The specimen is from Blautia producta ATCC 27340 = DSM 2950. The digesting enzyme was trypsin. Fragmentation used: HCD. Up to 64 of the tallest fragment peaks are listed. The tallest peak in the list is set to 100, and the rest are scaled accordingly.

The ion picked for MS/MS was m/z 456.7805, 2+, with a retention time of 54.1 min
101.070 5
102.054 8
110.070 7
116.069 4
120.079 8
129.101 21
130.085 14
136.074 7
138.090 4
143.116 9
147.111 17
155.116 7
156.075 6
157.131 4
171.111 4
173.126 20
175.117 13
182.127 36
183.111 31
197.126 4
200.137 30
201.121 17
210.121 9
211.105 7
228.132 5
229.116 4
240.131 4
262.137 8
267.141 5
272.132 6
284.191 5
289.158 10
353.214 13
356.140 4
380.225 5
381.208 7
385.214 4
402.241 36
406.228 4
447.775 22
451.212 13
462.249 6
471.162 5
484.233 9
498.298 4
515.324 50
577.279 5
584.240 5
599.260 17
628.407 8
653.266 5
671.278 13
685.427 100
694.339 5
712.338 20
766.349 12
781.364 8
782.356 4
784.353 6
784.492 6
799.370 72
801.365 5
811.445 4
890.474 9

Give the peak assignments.
175.12 y1; 289.16 y2; 402.24 y3; 515.32 y4; 628.41 y5; 685.43 y6; 784.49 y7; 228.13 b2; 272.13 y2-NH3; 385.21 y3-NH3; 498.30 y4-NH3; 210.12 b2-H2O; 211.11 b2-NH3; 267.14 b3-H2O; 380.23 b4-H2O; 381.21 b4-NH3; 101.07 a1; 200.14 a2; 447.78 p-H2O++; 143.12 internal-GL-CO; 171.11 internal-GL; 284.19 internal-GLI

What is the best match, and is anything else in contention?
QVGLIINR
Confidence: very likely, 90%

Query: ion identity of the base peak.
Assignment for m/z 685.427: y6, i.e. the last 6 residues (GLIINR), charge 1+.

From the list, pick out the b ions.
b2.

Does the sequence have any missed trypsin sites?
None present.